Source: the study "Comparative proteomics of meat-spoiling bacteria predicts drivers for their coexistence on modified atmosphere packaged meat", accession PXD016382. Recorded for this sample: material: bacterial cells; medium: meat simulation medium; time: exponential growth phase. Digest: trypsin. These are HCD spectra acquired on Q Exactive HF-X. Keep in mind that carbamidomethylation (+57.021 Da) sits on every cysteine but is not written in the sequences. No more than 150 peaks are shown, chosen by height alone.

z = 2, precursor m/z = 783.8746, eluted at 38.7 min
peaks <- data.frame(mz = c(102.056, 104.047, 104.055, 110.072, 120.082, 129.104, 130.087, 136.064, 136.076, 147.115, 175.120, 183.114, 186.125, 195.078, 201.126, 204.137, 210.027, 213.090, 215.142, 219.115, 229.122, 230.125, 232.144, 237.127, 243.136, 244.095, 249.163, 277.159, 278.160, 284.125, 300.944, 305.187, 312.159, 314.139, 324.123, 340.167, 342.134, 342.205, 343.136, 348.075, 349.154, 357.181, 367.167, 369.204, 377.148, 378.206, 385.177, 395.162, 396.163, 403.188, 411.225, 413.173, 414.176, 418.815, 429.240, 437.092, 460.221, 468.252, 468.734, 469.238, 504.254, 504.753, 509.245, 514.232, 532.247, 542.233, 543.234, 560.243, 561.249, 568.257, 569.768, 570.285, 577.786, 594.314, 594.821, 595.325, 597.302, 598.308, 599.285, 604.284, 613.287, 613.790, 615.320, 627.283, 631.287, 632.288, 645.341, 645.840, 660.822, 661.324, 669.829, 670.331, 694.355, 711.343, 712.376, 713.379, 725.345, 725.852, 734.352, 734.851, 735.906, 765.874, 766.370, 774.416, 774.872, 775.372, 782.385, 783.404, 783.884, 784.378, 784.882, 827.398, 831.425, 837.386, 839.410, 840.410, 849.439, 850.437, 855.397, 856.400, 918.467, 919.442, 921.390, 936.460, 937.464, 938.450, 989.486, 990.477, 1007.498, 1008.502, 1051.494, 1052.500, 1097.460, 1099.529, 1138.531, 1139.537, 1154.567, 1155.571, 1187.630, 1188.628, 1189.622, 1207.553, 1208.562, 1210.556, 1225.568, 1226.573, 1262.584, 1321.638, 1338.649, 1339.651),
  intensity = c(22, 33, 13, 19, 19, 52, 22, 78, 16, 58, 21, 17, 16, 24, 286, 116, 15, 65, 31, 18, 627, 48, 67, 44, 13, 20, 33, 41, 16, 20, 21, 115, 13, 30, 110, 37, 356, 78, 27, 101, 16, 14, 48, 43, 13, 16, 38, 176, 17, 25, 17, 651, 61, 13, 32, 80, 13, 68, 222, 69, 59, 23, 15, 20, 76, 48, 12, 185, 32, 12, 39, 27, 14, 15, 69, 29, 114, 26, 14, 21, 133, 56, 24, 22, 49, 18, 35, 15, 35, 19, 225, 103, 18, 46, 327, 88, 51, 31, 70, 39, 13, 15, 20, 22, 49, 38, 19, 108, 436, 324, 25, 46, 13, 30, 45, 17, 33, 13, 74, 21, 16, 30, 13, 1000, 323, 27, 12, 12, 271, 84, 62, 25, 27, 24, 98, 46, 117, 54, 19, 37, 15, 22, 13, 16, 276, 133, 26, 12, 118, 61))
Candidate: [Delta:H(2)C(2)]-EGEAFAPGANPMHGR 85% or another sequence or form 15%
Modifications: an acetaldehyde adduct on the N-terminus; Calculated monoisotopic mass: 1565.7045 Da; Precursor mass error: +19.2 ppm; Matched intensity: 44%; Bonds covered: 11 of 14; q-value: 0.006; Neutral mass: 1565.735 Da; Order taken from the database: E1-G2, G8-A9, P11-M12
Matched peaks: y1 +R = 175.12 | y2 +G = 232.14 | y3 +H = 369.20 | y5 +PM = 597.30 | y6 +N = 711.34 | y8 +GA = 839.41 | y9 +P = 936.46 | y9^2 = 468.73 | y10 +A = 1007.50 | y10^2 = 504.25 | y11 +F = 1154.57 | y11^2 = 577.79 | b2 +[Delta:H(2)C(2)]-EG = 213.09 | b3 +E = 342.13 | b4 +A = 413.17 | b5 +F = 560.24 | b6 +A = 631.29 | y9-NH3 = 919.44 | y9-NH3^2 = 460.22 | y10-NH3 = 990.48 | b2-H2O = 195.08 | b3-H2O = 324.12 | b4-H2O = 395.16 | b5-H2O = 542.23 | a3 = 314.14 | a4 = 385.18 | a5 = 532.25 | precursor-H2O^2 = 774.87 | int. AF = 219.12 | int. PGAN = 340.17 | imm(E) = 102.06 | imm(M) = 104.06 | imm(H) = 110.07 | imm(F) = 120.08 | b3 13C = 343.14 | b4-H2O 13C = 396.16 | b4 13C = 414.18 | y9^2 13C = 469.24 | y10^2 13C = 504.75 | b5-H2O 13C = 543.23 | b5 13C = 561.25 | y5 13C = 598.31 | b6 13C = 632.29 | precursor-H2O^2 13C = 775.37 | y8 13C = 840.41 | y9 13C = 937.46 | y10 13C = 1008.50 | y11 13C = 1155.57